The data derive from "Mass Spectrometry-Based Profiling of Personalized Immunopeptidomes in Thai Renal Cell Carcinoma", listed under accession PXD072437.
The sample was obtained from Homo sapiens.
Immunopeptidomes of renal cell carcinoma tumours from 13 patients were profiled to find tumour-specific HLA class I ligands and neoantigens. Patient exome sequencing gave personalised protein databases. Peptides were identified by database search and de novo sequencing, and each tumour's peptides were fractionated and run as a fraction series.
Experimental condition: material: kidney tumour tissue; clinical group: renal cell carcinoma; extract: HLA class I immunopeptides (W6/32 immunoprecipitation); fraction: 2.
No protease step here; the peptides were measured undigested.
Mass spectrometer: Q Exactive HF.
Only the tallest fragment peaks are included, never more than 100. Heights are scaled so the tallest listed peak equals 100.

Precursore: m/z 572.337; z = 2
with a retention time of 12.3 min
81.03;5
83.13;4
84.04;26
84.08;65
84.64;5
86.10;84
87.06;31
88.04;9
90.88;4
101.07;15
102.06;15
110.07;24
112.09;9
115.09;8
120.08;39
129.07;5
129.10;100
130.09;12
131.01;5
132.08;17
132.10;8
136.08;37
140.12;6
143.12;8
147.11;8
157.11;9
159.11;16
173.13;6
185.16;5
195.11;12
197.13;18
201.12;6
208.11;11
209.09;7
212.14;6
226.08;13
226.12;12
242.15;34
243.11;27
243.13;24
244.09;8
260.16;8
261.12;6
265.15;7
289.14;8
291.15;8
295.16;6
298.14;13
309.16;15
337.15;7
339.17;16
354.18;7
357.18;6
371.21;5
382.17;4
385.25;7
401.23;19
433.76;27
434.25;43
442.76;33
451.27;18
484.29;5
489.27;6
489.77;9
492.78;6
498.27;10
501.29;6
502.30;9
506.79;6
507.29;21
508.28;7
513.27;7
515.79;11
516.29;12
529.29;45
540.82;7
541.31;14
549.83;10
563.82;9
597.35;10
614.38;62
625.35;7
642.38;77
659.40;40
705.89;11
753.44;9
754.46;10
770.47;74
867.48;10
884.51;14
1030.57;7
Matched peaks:
  86.10 immonium L/I
  642.38 b5
  770.47 b6
  84.08 immonium K-NH3
  614.38 a5
  529.29 b4
  434.25 b7-NH3^2
  242.15 y2-H2O
  442.76 b7^2
  87.06 immonium N
  433.76 b7-H2O^2
  84.04 immonium Q-NH3
  243.13 y2-NH3
  401.23 b3
  101.07 immonium Q
  884.51 b7
  498.27 b8-NH3^2
  867.48 b7-NH3
  753.44 b6-NH3
  502.30 y4
  112.09 immonium R-NH3
  563.82 p-NH3^2
  260.16 y2
  132.10 y1
  625.35 b5-NH3
  265.15 b4^2
  506.79 b8^2
  357.18 y3-NH3
  484.29 y4-H2O
  371.21 internal-KNQ
What it could be:
* RLMQIKNQI - good, 95%
Chemical formula: C49H90N16O13S
Calculated monoisotopic mass: 1142.6594 Da
Explained intensity: 50%
Bond coverage: 6 of 8
Organism: Homo sapiens
Order not fixed by the main ion series: R1-M3